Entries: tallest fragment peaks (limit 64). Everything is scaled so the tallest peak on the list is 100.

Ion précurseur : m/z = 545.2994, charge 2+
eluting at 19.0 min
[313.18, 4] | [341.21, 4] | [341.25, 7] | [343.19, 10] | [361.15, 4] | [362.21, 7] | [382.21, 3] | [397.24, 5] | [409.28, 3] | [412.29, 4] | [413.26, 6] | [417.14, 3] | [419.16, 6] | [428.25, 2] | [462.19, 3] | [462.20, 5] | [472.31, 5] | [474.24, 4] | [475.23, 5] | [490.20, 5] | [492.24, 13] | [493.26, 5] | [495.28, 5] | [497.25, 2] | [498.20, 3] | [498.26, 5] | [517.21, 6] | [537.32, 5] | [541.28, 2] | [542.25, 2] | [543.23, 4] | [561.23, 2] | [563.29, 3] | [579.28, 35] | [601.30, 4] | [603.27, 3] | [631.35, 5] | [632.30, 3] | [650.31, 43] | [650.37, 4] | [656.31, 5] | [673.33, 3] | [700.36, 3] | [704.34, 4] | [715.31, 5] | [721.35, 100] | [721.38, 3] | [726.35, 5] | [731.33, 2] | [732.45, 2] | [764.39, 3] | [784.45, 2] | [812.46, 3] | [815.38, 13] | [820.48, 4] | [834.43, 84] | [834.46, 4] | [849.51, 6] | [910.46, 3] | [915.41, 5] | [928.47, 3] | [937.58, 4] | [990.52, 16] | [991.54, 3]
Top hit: VGVLAASME[Methyl]AK - highly likely
Mods: methylation on E9 | Calculated mass: 1088.5900 Da | Precursor mass error: -5.3 ppm | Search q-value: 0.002 | Residues the ladder does not order: G2-V3, M8-K11
Ions assigned:
ion	m/z
internal GVLA	341.21
y(3)-H2O	343.19
internal AASM	361.15
y(4)-H2O	474.24
y(4)	492.24
y(5)	579.28
y(6)-H2O	632.30
y(6)	650.31
y(7)	721.35
y(8)	834.43
y(10)	990.52

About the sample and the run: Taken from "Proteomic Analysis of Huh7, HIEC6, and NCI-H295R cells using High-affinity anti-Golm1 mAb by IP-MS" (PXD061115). The sample derives from Homo sapiens. Sample details: strain: HIEC-6; treatment: anti-Golm1 (GP73) antibody pull-down; extract: immunoprecipitation. The digest was prepared with trypsin. Instrument used: Bruker Daltonics timsTOF series.